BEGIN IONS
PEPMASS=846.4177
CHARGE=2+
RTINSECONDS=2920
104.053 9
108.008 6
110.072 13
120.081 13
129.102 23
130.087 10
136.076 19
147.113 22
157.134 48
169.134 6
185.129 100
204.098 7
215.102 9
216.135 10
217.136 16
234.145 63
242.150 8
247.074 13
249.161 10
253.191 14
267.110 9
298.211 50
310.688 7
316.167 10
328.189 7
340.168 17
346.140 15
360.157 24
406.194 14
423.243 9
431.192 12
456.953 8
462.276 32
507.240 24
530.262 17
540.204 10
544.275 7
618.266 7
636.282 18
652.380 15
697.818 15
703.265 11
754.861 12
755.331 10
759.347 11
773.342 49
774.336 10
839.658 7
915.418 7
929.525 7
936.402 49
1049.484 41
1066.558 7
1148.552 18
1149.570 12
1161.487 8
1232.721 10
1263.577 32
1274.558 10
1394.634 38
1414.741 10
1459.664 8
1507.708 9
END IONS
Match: LAIMDVLYHETGDSK
ID confidence: firm, 99%
PTMs: none | Calculated monoisotopic mass: 1690.8236 Da | Explained intensity: 69% | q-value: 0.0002 | Cleavage: one end was not made by the enzyme | Order not fixed by the main ion series: L1-A2, G12-D13
Fragment ions:
| m/z | ion |
|---|---|
| 104.053 | imm. M |
| 110.072 | imm. H |
| 129.102 | y1-H2O |
| 130.087 | y1-NH3 |
| 136.076 | imm. Y |
| 147.113 | y1 |
| 157.134 | a2 |
| 185.129 | b2 |
| 215.102 | int DV |
| 216.135 | y2-H2O |
| 234.145 | y2 |
| 247.074 | int MD |
| 267.110 | int HE |
| 298.211 | b3 |
| 316.167 | int AIM |
| 346.140 | int MDV |
| 360.157 | int IMD |
| 406.194 | y4 |
| 507.240 | y5 |
| 544.275 | b5 |
| 618.266 | y6-H2O |
| 636.282 | y6 |
| 697.818 | y12++ |
| 755.331 | y7-H2O |
| 773.342 | y7 |
| 936.402 | y8 |
| 1049.484 | y9 |
| 1148.552 | y10 |
| 1263.577 | y11 |
| 1394.634 | y12 |
| 1507.708 | y13 |

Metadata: The enzyme used for digestion was trypsin. Which instrument and fragmentation? Q Exactive HF and HCD.